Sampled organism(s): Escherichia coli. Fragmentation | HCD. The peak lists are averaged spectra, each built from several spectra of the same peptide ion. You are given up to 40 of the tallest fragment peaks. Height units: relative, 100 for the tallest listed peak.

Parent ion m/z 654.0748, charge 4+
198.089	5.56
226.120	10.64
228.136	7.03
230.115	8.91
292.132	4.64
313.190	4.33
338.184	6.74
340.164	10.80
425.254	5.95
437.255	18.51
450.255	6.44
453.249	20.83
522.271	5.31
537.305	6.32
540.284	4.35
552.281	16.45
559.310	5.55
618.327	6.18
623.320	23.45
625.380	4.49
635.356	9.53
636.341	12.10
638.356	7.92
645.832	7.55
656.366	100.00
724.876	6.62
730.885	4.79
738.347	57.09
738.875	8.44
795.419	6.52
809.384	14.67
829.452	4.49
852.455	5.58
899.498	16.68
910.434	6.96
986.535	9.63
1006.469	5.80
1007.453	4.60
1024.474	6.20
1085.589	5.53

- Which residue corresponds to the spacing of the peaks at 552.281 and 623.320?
  The residue mass of alanine (A) is 71.037, which matches the gap of 71.039.

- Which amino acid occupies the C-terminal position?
  Arginine (R)

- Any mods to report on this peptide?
  No, none to report.

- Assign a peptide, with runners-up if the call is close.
  KTSPYKFYQFWINTADADVYR 99%

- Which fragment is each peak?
  y6: 738.35
y5: 623.32
y3: 437.26
y4: 552.28
y7: 809.38
b11^2: 738.88
b10^2: 645.83
y8: 910.43
y2: 338.18
b12^2: 795.42
y9: 1024.47
y9-H2O: 1006.47
b7: 852.46
y9-NH3: 1007.45

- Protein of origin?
  Tyrosine--tRNA ligase (tyrS, P0AGJ9), residues 250 to 270.

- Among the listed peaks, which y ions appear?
  y2, y3, y4, y5, y6, y7, y8 and y9.

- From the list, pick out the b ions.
  b7, b10, b11 and b12.

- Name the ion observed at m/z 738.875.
  Peak at m/z 738.875, assigned b11^2: the first 11 residues (KTSPYKFYQFW), charge 2+.